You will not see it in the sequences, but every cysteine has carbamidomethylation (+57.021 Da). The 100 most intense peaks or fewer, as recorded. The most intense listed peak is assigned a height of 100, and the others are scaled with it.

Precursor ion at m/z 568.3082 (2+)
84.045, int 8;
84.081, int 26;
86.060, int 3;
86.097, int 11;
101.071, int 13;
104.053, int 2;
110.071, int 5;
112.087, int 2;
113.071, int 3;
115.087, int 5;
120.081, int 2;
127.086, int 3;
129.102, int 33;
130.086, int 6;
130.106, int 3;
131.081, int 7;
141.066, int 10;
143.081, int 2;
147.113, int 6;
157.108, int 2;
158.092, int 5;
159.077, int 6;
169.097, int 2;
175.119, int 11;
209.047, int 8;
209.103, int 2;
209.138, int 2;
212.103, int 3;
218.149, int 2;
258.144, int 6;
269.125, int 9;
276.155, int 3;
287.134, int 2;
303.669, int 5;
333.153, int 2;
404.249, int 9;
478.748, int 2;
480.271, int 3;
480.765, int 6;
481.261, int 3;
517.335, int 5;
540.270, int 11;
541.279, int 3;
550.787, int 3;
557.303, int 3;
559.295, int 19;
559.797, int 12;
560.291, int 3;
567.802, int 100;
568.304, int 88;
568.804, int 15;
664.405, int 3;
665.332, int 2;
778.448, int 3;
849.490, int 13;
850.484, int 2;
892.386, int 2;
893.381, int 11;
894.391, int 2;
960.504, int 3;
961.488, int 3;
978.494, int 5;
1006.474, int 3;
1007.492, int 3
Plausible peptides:
* GTQANFIKEK: near certain
Formula: C50H82N14O16 | Monoisotopic mass: 1134.6033 Da | Precursor error: -1.3 ppm | Backbone bonds with an ion: 8 of 9 | Precursor neutral mass: 1134.602 Da
Fragment annotation: immonium E-H2O = 84.045; immonium K-NH3 = 84.081; immonium L/I = 86.097; immonium Q = 101.071; immonium F = 120.081; y1-H2O+ = 129.102; y1-NH3+ = 130.086; y1-H2O+ iso1 = 130.106; a2+ = 131.081; b2-H2O+ = 141.066; y1+ = 147.113; b2+ = 159.077; y2-H2O+ = 258.144; b3-H2O+ = 269.125; y2+ = 276.155; b3+ = 287.134; internal ANF = 333.153; y3+ = 404.249; y8-H2O++ = 480.271; y8-NH3++ = 480.765; y4+ = 517.335; precursor-H2O++ = 559.295; precursor-H2O++ iso1 = 559.797; y5+ = 664.405; y6+ = 778.448; y7+ = 849.490; y8-NH3+ = 960.504

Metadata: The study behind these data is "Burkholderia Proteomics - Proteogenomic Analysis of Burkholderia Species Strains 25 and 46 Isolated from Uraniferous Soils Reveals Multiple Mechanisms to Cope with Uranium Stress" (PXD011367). Species: Burkholderia sp. H5.7(2011). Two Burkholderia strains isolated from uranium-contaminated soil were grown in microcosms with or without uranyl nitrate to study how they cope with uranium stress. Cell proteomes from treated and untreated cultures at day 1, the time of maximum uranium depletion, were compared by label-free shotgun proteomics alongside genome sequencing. Recorded for this sample: strain: SRS-46; genome: SAMN08567954; material: cells; treatment: uranyl nitrate; dose: 1000 µM uranium; time: 1 day; medium: 4 M medium with 0.04% yeast extract. The enzyme used for digestion was trypsin. The mass spectrometer was Q Exactive.